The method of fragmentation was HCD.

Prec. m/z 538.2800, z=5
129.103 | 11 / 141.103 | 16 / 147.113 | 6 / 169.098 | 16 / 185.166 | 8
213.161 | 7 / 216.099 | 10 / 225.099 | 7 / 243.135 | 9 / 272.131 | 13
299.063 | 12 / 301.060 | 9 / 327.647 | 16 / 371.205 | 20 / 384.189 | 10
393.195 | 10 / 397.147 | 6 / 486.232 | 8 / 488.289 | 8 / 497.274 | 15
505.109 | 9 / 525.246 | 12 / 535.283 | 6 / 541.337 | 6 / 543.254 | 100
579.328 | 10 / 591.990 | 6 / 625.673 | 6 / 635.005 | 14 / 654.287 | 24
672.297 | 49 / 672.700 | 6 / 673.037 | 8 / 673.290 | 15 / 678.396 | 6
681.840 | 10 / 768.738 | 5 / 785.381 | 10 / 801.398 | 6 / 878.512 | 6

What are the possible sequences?
PASQILEHTQGAEKLVAELEGDSHK
Match probability: 0.99

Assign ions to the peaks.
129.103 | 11 [y1-H2O] / 141.103 | 16 [a2] / 147.113 | 6 [y1] / 169.098 | 16 [b2] / 185.166 | 8 [internal-LV-CO]
213.161 | 7 [internal-LV] / 216.099 | 10 [internal-SQ] / 225.099 | 7 [internal-SH] / 243.135 | 9 [internal-LE] / 272.131 | 13 [y5(2+)]
299.063 | 12 [?] / 301.060 | 9 [?] / 327.647 | 16 [y6-H2O(2+)] / 371.205 | 20 [y3] / 384.189 | 10 [b4]
393.195 | 10 [y7(2+)] / 397.147 | 6 [internal-GDSH] / 486.232 | 8 [y4] / 488.289 | 8 [?] / 497.274 | 15 [b5]
505.109 | 9 [?] / 525.246 | 12 [y5-H2O] / 535.283 | 6 [b15(3+)] / 541.337 | 6 [?] / 543.254 | 100 [y5]
579.328 | 10 [?] / 591.990 | 6 [b17(3+)] / 625.673 | 6 [?] / 635.005 | 14 [b18(3+)] / 654.287 | 24 [y6-H2O]
672.297 | 49 [y6] / 672.700 | 6 [b19(3+)] / 673.037 | 8 [b19(3+) 13C] / 673.290 | 15 [?] / 678.396 | 6 [?]
681.840 | 10 [b13(2+)] / 768.738 | 5 [y21(3+)] / 785.381 | 10 [y7] / 801.398 | 6 [?] / 878.512 | 6 [?]

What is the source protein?
FK506-binding protein-like (FKBPL, Q9UIM3), residues 55 to 79.

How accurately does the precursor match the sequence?
The m/z should be 538.2785 in theory, so the error is +2.7 ppm.

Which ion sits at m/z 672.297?
The peak at m/z 672.297 is assigned to y6, which represents the last 6 residues (EGDSHK), charge 1+.

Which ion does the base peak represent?
m/z 543.254 is identified as y5, representing the last 5 residues (GDSHK), charge 1+.